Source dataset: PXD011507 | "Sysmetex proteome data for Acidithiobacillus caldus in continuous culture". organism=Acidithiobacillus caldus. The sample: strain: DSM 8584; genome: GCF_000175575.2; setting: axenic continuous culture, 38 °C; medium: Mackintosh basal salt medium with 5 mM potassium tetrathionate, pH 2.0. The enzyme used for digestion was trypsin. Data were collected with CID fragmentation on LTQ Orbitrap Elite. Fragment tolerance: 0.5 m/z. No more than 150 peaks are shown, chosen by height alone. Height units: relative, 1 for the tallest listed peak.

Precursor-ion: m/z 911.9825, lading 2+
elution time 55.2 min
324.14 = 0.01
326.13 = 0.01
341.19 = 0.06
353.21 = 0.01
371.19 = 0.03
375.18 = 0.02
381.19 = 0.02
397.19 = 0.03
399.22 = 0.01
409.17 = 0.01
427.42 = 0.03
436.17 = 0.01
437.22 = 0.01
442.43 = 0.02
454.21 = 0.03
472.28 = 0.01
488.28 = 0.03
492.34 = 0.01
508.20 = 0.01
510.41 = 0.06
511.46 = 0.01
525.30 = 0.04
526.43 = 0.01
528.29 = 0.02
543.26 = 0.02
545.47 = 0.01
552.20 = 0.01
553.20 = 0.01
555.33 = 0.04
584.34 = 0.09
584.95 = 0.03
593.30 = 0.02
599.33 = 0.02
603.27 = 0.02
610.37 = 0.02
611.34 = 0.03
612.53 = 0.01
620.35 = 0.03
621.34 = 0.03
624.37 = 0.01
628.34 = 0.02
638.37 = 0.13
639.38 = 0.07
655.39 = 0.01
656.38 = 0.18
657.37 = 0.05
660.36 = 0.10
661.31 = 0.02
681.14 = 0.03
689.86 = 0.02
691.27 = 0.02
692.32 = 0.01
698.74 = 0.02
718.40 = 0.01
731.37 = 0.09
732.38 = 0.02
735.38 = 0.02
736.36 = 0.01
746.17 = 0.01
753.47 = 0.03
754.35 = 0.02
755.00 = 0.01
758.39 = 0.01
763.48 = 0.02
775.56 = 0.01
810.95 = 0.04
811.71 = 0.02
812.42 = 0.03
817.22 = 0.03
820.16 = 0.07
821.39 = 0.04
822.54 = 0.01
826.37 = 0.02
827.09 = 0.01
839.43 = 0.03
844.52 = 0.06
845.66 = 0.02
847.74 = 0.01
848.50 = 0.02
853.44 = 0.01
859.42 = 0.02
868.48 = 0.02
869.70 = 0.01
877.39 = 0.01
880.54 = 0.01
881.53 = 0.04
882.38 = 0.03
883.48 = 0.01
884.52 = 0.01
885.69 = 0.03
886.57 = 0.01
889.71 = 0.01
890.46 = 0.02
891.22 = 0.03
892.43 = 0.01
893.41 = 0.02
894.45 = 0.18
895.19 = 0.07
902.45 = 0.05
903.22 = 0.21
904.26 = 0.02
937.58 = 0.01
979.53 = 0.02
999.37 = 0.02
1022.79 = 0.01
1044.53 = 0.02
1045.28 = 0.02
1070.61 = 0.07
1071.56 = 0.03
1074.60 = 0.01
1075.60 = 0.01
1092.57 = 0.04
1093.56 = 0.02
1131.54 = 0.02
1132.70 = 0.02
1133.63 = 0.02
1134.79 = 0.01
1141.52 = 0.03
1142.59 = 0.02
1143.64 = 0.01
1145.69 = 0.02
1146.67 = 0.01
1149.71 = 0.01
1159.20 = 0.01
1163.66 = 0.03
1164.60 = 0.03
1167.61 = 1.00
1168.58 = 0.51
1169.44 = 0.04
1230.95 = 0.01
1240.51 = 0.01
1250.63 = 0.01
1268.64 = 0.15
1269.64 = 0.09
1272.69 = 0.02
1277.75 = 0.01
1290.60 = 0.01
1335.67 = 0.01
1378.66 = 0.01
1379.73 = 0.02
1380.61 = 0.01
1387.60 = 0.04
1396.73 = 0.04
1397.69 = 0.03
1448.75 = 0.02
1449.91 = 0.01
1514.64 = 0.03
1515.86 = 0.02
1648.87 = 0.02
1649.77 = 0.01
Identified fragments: {"375.18": "y3", "427.42": "b4", "488.28": "y4", "555.33": "b5", "584.34": "y11++", "638.37": "b6-H2O", "656.38": "b6", "657.37": "b6 isotope", "660.36": "y6", "661.31": "y6 isotope", "731.37": "y7", "732.38": "y7 isotope", "753.47": "b7", "844.52": "y8", "845.66": "y8 isotope", "903.22": "precursor-H2O++", "979.53": "b9", "1070.61": "y10", "1071.56": "y10 isotope", "1092.57": "b10", "1093.56": "b10 isotope", "1163.66": "b11", "1164.60": "b11 isotope", "1167.61": "y11", "1168.58": "y11 isotope", "1268.64": "y12", "1269.64": "y12 isotope", "1379.73": "y13-NH3", "1380.61": "y13-NH3 isotope", "1396.73": "y13", "1397.69": "y13 isotope"}
Leading candidate: LALEQTPPELAGDIAER (0.99)
PTMs: none; Formula: C79H131N21O28; Error: +1.8 ppm; Backbone bonds with an ion: 9 of 16; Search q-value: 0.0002; Protein: Cell shape-determining protein MreB (mreB, A0A1E7YM53)